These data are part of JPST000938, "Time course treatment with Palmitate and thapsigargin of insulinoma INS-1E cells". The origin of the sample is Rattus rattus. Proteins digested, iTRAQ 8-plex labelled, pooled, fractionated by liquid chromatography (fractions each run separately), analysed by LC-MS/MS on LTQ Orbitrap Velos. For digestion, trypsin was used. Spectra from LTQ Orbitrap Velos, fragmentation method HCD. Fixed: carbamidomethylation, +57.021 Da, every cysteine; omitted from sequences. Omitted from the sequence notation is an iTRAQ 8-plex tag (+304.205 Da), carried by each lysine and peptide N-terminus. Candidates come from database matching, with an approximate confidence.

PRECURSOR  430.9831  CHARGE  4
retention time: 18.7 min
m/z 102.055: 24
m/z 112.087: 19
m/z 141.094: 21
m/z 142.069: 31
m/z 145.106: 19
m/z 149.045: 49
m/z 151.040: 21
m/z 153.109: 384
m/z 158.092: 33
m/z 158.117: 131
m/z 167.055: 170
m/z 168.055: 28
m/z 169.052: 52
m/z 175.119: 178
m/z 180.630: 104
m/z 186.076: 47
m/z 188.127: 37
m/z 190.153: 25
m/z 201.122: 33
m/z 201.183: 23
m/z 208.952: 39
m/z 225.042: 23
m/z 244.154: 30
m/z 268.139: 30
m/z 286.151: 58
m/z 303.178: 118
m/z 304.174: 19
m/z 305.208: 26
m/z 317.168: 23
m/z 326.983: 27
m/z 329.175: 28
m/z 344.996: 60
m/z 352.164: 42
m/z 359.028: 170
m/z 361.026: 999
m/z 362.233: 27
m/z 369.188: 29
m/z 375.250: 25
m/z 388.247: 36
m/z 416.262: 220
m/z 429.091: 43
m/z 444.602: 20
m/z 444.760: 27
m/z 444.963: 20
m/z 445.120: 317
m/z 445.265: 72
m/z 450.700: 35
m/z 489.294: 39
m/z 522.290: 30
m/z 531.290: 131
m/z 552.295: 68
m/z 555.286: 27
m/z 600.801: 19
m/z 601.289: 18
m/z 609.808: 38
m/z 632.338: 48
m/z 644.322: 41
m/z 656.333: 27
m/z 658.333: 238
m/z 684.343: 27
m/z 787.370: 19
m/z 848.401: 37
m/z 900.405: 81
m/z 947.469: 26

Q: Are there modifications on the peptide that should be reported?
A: No, there is none to report.

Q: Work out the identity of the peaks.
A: 175.119 y1 | 303.178 y2 | 416.262 y3 | 531.290 y4 | 632.338 y5 | 552.295 y9++ | 609.808 y10++ | 658.333 y11++ | 158.092 y1-NH3 | 286.151 y2-NH3 | 600.801 y10-H2O++ | 601.289 y10-NH3++ | 369.188 PDR internal | 555.286 PDRVS internal | 102.055 immonium E | 112.087 immonium R-NH3 | 305.208 tag ion

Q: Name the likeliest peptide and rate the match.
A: TPDRVSETDIQR
Estimated confidence: 99%

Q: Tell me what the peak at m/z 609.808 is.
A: m/z 609.808 is identified as y10++, representing the last 10 residues (DRVSETDIQR), charge 2+.

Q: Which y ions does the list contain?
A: y1, y2, y3, y4, y5, y9, y10 and y11.

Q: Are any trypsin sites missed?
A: Yes, 1: after R4.